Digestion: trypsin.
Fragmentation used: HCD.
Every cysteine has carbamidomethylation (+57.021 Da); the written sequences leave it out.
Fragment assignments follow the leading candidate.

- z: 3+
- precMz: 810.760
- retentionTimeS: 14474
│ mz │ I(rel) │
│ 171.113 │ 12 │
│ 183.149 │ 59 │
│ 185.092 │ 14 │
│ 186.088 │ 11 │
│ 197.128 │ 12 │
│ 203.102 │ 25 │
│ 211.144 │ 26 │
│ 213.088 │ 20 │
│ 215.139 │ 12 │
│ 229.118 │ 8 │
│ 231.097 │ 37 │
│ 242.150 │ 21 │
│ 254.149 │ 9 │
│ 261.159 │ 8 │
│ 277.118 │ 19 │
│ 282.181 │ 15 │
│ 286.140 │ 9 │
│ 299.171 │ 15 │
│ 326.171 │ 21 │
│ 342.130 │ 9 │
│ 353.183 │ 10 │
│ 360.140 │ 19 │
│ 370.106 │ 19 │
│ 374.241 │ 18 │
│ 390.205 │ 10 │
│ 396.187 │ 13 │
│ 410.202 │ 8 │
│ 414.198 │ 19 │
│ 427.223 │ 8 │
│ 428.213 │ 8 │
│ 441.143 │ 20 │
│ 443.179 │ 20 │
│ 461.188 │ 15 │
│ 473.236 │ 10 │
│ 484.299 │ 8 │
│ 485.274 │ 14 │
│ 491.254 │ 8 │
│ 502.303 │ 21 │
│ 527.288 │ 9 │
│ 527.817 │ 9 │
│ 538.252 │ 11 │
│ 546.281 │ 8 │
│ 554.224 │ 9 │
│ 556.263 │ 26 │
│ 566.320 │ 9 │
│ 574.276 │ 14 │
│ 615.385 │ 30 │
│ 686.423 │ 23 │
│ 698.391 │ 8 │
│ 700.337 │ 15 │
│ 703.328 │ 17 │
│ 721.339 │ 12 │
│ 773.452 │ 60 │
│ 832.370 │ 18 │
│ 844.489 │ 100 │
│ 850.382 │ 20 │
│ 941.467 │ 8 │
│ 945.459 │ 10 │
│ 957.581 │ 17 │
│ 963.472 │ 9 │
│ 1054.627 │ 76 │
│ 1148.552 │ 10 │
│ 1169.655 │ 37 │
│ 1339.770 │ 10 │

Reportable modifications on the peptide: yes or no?
No modifications to list.

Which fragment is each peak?
m/z 374.24: y3 +NLK
m/z 502.30: y4 +Q
m/z 615.39: y5 +I
m/z 686.42: y6 +A
m/z 773.45: y7 +S
m/z 844.49: y8 +A
m/z 957.58: y9 +I
m/z 1054.63: y10 +P
m/z 527.82: y10(2+)
m/z 1169.66: y11 +D
m/z 1339.77: y13 +GI
m/z 231.10: b2 +TE
m/z 360.14: b3 +E
m/z 461.19: b4 +T
m/z 574.28: b5 +L
m/z 721.34: b6 +F
m/z 850.38: b7 +E
m/z 963.47: b8 +I
m/z 1148.55: b10 +QG
m/z 485.27: y4-17
m/z 213.09: b2-18
m/z 342.13: b3-18
m/z 443.18: b4-18
m/z 556.26: b5-18
m/z 703.33: b6-18
m/z 832.37: b7-18
m/z 945.46: b8-18
m/z 203.10: a2
m/z 546.28: a5
m/z 171.11: int(GI)
m/z 183.15: int(PI-28)
m/z 186.09: int(QG)
m/z 197.13: int(TL-18)
m/z 211.14: int(PI)
m/z 215.14: int(TL)
m/z 229.12: int(ID)
m/z 242.15: int(IQ)
m/z 261.16: int(LF)
m/z 277.12: int(FE)
m/z 282.18: int(PIA)
m/z 286.14: int(GID)
m/z 299.17: int(IQG)
m/z 326.17: int(IDP)
m/z 390.21: int(LFE)
m/z 414.20: int(QGID)
m/z 428.21: int(EIQG)
m/z 491.25: int(ETLF)

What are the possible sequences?
TEETLFEIQGIDPIASAIQNLK
Confidence: 0.90

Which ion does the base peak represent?
mz=844.489; ion=y8; description=the last 8 residues (ASAIQNLK), charge 1+

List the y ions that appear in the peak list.
y3, y4, y5, y6, y7, y8, y9, y10, y11 and y13.

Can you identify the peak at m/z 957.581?
Peak at m/z 957.581, assigned y9: the last 9 residues (IASAIQNLK), charge 1+.

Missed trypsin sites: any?
None present.